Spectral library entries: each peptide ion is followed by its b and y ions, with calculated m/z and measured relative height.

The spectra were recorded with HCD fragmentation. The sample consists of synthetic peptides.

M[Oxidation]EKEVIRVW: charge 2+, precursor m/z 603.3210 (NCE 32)
205.097 90 y1
277.085 150 b2
304.166 50 y2
405.180 60 b3
451.742 190 b7^2
460.267 200 y3
465.282 310 y7^2
501.276 90 b8^2
529.803 40 y8^2
534.223 100 b4
573.351 320 y4
633.291 50 b5
672.419 549 y5
746.375 30 b6
801.462 999 y6
902.476 20 b7
929.557 460 y7
1058.599 90 y8

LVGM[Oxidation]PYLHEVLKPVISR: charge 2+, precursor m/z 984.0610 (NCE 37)
175.119 170 y1
213.160 140 b2
270.181 420 b3
417.217 80 b4
571.356 609 y5
589.356 200 y10^2
645.898 90 y11^2
699.451 290 y6
775.956 310 y13^2
812.535 390 y7
911.604 470 y8
1040.646 629 y9
1177.705 999 y10
1290.789 240 y11
1453.853 140 y12
1550.905 470 y13

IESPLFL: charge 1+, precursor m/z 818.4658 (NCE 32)
243.134 360 b2
279.170 939 y2
330.166 360 b3
392.254 50 y3
427.219 360 b4
489.307 999 y4
540.303 280 b5
576.339 330 y5
687.371 170 b6

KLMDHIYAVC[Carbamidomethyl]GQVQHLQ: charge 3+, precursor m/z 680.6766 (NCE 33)
147.076 999 y1
242.186 49 b2
260.160 207 y2
313.160 110 b5^2
369.702 134 b6^2
397.219 366 y3
451.234 292 b7^2
485.232 97 y8^2
486.752 463 b8^2
488.254 61 b4
525.278 134 y4
536.286 97 b9^2
624.346 146 y5
625.313 439 b5
708.842 49 b12^2
738.397 268 b6
752.405 61 y6
809.426 341 y7
901.460 85 b7
947.477 61 b16^2
969.457 244 y8
972.497 195 b8
1068.526 85 y9
1071.566 134 b9
1139.563 49 y10

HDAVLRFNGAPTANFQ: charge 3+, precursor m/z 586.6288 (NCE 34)
147.076 889 y1
253.093 440 b2
294.145 340 y2
324.130 90 b3
423.199 120 b4
477.251 30 b8^2
505.762 180 b9^2
536.283 30 b5
541.281 999 b10^2
589.807 120 b11^2
640.331 450 b12^2
675.849 210 b13^2
692.384 30 b6
732.871 280 b14^2
806.405 30 b15^2
839.452 20 b7
953.495 30 b8
1010.517 50 b9
1081.554 420 b10
1279.654 20 b12
1350.691 20 b13
1464.734 30 b14

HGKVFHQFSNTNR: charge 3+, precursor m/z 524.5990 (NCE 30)
175.119 70 y1
195.088 160 b2
353.693 669 b6^2
390.210 50 y3
417.722 669 b7^2
491.256 230 b8^2
502.239 150 y8^2
504.252 140 y4
534.772 40 b9^2
569.319 370 b5
575.773 70 y9^2
591.284 549 y5
625.307 70 y10^2
689.355 180 y11^2
706.378 220 b6
717.865 619 y12^2
738.353 999 y6
866.411 490 y7
1003.470 80 y8

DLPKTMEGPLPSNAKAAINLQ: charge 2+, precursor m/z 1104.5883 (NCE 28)
147.076 300 y1
260.160 230 y2
374.203 60 y3
454.266 50 b4
555.314 130 b5
629.362 90 y6
686.354 80 b6
757.457 70 y7
815.397 180 b7
861.448 160 b17^2
872.418 90 b8
917.990 320 b18^2
975.012 300 b19^2
990.533 999 y19^2
1031.554 430 b20^2
1047.075 330 y20^2
1082.555 310 b10
1126.621 360 y11
1393.780 190 y14

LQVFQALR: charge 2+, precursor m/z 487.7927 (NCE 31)
175.119 60 y1
242.150 260 b2
288.203 20 y2
317.687 20 y5^2
341.218 40 b3
359.240 40 y3
487.299 100 y4
488.287 999 b4
634.367 260 y5
733.436 549 y6
861.494 50 y7

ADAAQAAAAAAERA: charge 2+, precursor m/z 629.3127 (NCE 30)
187.071 120 b2
246.156 50 y2
258.108 599 b3
329.146 310 b4
375.199 60 y3
446.236 180 y4
457.204 210 b5
517.273 270 y5
528.241 180 b6
588.310 440 y6
599.278 100 b7
659.347 619 y7
670.315 60 b8
730.384 999 y8
741.353 40 b9
801.421 979 y9
929.480 509 y10
1000.517 90 y11

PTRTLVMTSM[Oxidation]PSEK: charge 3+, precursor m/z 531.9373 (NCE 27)
147.113 90 y1
276.155 20 y2
285.174 310 b5^2
334.708 539 b6^2
347.657 60 y6^2
363.187 20 y3
398.181 160 y7^2
400.228 240 b7^2
450.752 90 b8^2
460.240 410 y4
463.702 160 y8^2
494.268 30 b9^2
567.786 20 b10^2
569.341 450 b5
607.276 160 y5
668.409 999 b6
694.308 539 y6
698.352 60 y12^2
748.876 160 y13^2
795.355 809 y7
799.449 380 b7
900.497 50 b8
926.396 420 y8

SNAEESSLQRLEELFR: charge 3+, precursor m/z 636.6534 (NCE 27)
175.119 20 y1
202.082 310 b2
273.119 110 b3
402.162 30 b4
435.271 20 y3
481.775 30 y7^2
545.804 60 y8^2
564.314 30 y4
602.346 60 y9^2
608.302 10 b11^2
645.862 130 y10^2
689.378 529 y11^2
693.357 30 y5
753.899 839 y12^2
806.441 10 y6
818.420 649 y13^2
853.939 999 y14^2
910.961 30 y15^2

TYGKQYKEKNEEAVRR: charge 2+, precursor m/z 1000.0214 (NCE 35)
175.119 999 y1
265.118 90 b2
322.140 40 b3
450.235 80 b4
501.326 170 y4
578.293 280 b5
630.368 150 y5
711.378 150 y11^2
741.357 160 b6
759.411 30 y6
775.408 100 y12^2
839.455 150 y13^2
867.966 310 y14^2
869.452 50 b7
873.454 80 y7
912.966 90 b15^2
949.498 110 y15^2
998.494 130 b8
1001.549 240 y8
1126.589 60 b9
1130.591 130 y9
1258.686 100 y10
1369.675 70 b11
1421.750 90 y11
1498.717 60 b12
1824.924 120 b15

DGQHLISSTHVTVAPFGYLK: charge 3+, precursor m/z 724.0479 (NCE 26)
147.113 140 y1
173.056 20 b2
260.197 110 y2
301.114 20 b3
423.260 20 y3
438.173 210 b4
480.282 50 y4
538.760 969 b10^2
551.257 250 b5
588.294 759 b11^2
616.345 140 y11^2
638.818 440 b12^2
664.341 150 b6
666.869 20 y12^2
688.352 170 b13^2
710.385 70 y13^2
723.870 529 b14^2
751.373 60 b7
753.901 180 y14^2
795.440 430 y7
810.443 340 y15^2
845.931 20 b16^2
866.985 260 y16^2
874.442 140 b17^2
894.508 290 y8
935.515 160 y17^2
939.453 110 b9
955.973 130 b18^2
995.556 999 y9
1012.515 50 b19^2
1076.512 30 b10
1094.625 320 y10